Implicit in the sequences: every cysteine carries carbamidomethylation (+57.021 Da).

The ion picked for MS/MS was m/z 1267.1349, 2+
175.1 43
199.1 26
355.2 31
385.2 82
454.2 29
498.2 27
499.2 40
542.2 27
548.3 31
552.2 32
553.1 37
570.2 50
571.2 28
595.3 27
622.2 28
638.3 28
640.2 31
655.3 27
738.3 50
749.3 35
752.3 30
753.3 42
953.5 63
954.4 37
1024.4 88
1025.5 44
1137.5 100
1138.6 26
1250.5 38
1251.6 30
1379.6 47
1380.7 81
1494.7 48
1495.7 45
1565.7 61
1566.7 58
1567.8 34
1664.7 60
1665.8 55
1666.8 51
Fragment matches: 175.1 -> y1; 355.2 -> a4; 385.2 -> y3-H2O; 498.2 -> b5; 595.3 -> b6-NH3; 655.3 -> a7; 749.3 -> y7; 752.3 -> b8-H2O; 753.3 -> b8-NH3; 953.5 -> y9; 954.4 -> y9 iso1; 1024.4 -> y10; 1025.5 -> y10 iso1; 1137.5 -> y11; 1138.6 -> y11 iso1; 1250.5 -> y12; 1251.6 -> y12 iso1; 1379.6 -> y13; 1494.7 -> y14; 1495.7 -> y14 iso1; 1565.7 -> y15; 1566.7 -> y15 iso1; 1664.7 -> y16; 1665.8 -> y16 iso1
Candidate: IPTADNASVVADEILAGFMAGSIDR
Conf.: 90%
Modified residues: none
Theoretical neutral mass: 2532.2530 Da
Error: +0.9 ppm
Bond coverage: 11 of 24
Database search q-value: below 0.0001
Source protein: ATP synthase gamma chain (atpG, Q112Z7)
Residues: 145-169
Precursor neutral mass: 2532.255 Da

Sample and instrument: The sample analysed here came from Trichodesmium erythraeum IMS101. Proteins were subjected to digestion with trypsin. The measurements were made on Orbitrap Fusion. Fragments were measured at unit resolution, so match them within 0.5 m/z.